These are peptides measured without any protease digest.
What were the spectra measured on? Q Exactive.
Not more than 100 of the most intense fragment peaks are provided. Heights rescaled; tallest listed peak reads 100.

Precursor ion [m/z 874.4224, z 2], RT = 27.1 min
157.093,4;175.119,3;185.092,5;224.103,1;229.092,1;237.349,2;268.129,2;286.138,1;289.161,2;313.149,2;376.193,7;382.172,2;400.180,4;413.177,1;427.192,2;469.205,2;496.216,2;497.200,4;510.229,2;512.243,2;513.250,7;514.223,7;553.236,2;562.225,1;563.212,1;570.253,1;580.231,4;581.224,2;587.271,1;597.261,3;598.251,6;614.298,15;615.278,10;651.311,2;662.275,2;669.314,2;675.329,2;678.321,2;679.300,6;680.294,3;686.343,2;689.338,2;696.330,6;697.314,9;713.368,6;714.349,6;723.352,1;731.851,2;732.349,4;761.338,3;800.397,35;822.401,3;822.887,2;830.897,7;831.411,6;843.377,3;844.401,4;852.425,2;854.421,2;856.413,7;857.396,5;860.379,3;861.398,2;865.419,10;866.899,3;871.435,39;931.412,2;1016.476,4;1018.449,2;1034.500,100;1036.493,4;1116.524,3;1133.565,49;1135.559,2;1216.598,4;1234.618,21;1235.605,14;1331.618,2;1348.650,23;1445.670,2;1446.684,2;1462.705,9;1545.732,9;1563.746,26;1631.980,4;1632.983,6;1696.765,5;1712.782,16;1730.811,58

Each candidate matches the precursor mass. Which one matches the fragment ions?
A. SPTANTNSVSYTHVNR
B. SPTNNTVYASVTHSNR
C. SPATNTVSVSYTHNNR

SPTNNTVYASVTHSNR, labeled B. Series b and y, matched ions: 9 for A, 22 for B and 6 for C.

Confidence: 0.99
Peaks accounted for: {"y1": 175.119, "b2": 185.092, "int. NN": 229.092, "b3-H2O": 268.129, "b3": 286.138, "y2": 289.161, "int. PTN": 313.149, "y3": 376.193, "b4-H2O": 382.172, "b4": 400.180, "int. PTNN": 427.192, "b5-H2O": 496.216, "b5-NH3": 497.200, "y4": 513.250, "b5": 514.223, "b6-H2O": 597.261, "b6-NH3": 598.251, "y5": 614.298, "b6": 615.278, "b13-NH3++": 678.321, "a7": 686.343, "b7-H2O": 696.330, "b7-NH3": 697.314, "y6": 713.368, "b7": 714.349, "y13++": 731.851, "y7": 800.397, "y15-NH3++": 822.401, "y15++": 830.897, "y8-NH3": 854.421, "b8-NH3": 860.379, "precursor-H2O++": 865.419, "y8": 871.435, "b9-NH3": 931.412, "y9-H2O": 1016.476, "b10-NH3": 1018.449, "y9": 1034.500, "b11-H2O": 1116.524, "y10": 1133.565, "y11-H2O": 1216.598, "y11": 1234.618, "y12-NH3": 1331.618, "y12": 1348.650, "y13-NH3": 1445.670, "y13-NH3 isotope": 1446.684, "y13": 1462.705, "y14-H2O": 1545.732, "y14": 1563.746}